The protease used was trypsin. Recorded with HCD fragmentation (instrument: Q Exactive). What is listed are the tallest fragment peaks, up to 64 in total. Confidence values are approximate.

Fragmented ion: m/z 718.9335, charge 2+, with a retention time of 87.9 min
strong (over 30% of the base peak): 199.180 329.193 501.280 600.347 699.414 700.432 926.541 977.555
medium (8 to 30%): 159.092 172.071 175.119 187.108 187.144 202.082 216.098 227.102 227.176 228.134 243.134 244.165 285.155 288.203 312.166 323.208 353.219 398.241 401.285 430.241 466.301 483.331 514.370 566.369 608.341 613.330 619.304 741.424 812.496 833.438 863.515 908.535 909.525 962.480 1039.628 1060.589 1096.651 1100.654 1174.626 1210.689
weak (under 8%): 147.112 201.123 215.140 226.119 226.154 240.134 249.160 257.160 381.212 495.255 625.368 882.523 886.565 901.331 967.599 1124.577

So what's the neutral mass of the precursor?
Multiplying (m/z − 1.00728) by 2 gives a neutral mass of 1435.852 Da.

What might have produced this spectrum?
1. LLNGINIVVATPGR, 99%

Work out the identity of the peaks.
{"175.119": "y1", "329.193": "y3", "430.241": "y4", "501.280": "y5", "600.347": "y6", "699.414": "y7", "812.496": "y8", "926.541": "y9", "1039.628": "y10", "1096.651": "y11", "1210.689": "y12", "227.176": "b2", "398.241": "b4", "625.368": "b6", "312.166": "y3-NH3", "908.535": "y9-H2O", "909.525": "y9-NH3", "323.208": "b3-H2O", "381.212": "b4-NH3", "608.341": "b6-NH3", "199.180": "a2", "172.071": "int(NG)", "228.134": "int(LN)", "285.155": "int(LNG)"}

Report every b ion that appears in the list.
b2, b4 and b6.

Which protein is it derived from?
ATP-dependent RNA helicase (Ddx18, Q5XHY0), residues 302 to 315.

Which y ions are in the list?
y1, y3, y4, y5, y6, y7, y8, y9, y10, y11 and y12.